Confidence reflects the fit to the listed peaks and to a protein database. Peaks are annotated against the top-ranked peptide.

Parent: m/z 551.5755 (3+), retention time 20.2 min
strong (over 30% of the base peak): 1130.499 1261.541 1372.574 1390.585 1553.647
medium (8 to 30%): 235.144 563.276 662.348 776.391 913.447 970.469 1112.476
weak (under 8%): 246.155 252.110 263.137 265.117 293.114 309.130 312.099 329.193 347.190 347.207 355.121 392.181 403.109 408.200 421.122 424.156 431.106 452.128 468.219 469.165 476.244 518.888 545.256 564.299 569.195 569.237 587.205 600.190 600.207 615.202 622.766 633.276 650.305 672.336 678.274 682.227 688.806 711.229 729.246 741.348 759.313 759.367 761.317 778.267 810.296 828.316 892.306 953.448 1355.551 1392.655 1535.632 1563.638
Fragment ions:
1390.585: y12
1553.647: y13
1130.499: y10
1261.541: y11
1372.574: y12-H2O
563.276: y5
970.469: y9
776.391: y7
913.447: y8
662.348: y6
235.144: a2
392.181: b3
265.117: internal YE-CO
1535.632: y13-H2O
347.207: y3
293.114: internal YE
476.244: y4
355.121: internal C[+57.0215]GH
424.156: internal YEM
263.137: b2
953.448: y9-NH3
329.193: y3-H2O
622.766: y11-NH3 2+
759.367: y7-NH3
408.200: internal GHNV
309.130: internal GHN
421.122: internal EMC[+57.0215]
403.109: internal EMC[+57.0215]-H2O
252.110: internal HN
246.155: y2
Assignment: VYEMC[+57.0215]GHNVSETAR (confident)
Precursor error: -2.2 ppm; Share of listed intensity explained: 85%; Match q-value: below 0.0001; Source protein: Two-component receiver protein SpdR (spdR, A0A0H3C6B9); Position in protein: 153-166; Species: Caulobacter vibrioides; Observed mass: 1651.705 Da; Residues whose order the peaks leave open: A13-R14

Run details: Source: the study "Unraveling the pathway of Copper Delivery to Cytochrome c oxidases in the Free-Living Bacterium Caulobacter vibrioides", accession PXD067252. The biological source of the sample is Caulobacter vibrioides NA1000. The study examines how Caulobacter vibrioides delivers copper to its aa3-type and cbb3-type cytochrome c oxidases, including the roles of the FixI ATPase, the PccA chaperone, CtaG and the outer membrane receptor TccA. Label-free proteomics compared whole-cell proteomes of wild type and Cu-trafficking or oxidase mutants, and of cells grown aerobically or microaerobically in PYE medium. Experimental condition: strain: NA1000; material: whole cells. Peptides were produced with trypsin as the protease. Mass spectrometer: timsTOF Pro.